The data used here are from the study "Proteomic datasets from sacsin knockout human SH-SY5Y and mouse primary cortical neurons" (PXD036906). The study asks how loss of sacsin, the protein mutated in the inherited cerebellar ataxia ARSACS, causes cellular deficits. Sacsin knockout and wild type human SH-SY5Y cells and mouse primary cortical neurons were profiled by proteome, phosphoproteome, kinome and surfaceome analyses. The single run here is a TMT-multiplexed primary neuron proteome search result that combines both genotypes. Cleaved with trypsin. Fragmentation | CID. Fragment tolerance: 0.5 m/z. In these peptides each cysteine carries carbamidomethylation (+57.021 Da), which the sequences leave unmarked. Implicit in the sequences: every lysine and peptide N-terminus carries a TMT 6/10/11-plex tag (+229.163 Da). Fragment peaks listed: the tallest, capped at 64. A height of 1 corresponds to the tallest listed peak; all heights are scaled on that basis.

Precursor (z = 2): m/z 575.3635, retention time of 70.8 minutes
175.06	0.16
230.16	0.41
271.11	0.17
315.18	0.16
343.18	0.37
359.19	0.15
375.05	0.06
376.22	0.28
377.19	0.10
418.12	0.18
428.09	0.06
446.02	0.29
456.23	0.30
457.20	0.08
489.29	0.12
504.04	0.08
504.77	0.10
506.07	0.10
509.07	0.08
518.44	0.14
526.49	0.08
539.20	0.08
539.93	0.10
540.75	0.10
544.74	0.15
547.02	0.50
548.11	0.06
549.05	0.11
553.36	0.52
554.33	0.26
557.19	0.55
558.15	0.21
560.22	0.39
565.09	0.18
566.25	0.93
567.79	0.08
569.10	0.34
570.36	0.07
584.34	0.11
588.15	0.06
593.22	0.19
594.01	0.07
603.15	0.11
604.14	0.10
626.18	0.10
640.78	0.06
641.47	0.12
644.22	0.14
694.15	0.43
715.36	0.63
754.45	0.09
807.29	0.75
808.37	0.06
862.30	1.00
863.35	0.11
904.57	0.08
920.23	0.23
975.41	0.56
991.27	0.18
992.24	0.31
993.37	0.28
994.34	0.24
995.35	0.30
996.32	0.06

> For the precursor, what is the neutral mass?
1148.712 Da [(m/z − 1.00728) × 2].

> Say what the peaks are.
y1 +R (175.06) | y4 +AFI (506.07) | y5 +S (593.22) | y6 +T (694.15) | y7 +L (807.29) | b1 +L (343.18) | b2 +L (456.23) | b3 +T (557.19) | b4 +S (644.22) | b5 +A (715.36) | b6 +F (862.30) | b7 +I (975.41) | y2-NH3 (271.11) | y3-NH3 (418.12) | b3-H2O (539.20) | b4-H2O (626.18) | a1 (315.18) | a2 (428.09) | parent-H2O++ (566.25) | b2 M+1 (457.20) | b3 M+1 (558.15) | y7 M+1 (808.37) | b6 M+1 (863.35)

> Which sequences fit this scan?
LLTSAFIR
Confidence: 0.99

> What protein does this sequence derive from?
Ubiquitin thioesterase OTUB2 (Otub2, Q9CQX0), residues 137 to 144.

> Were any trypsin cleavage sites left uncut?
No missed sites.

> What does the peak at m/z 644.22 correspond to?
At m/z 644.22: b4, corresponding to the first 4 residues (LLTS), charge 1+.

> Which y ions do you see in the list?
y1, y4, y5, y6 and y7.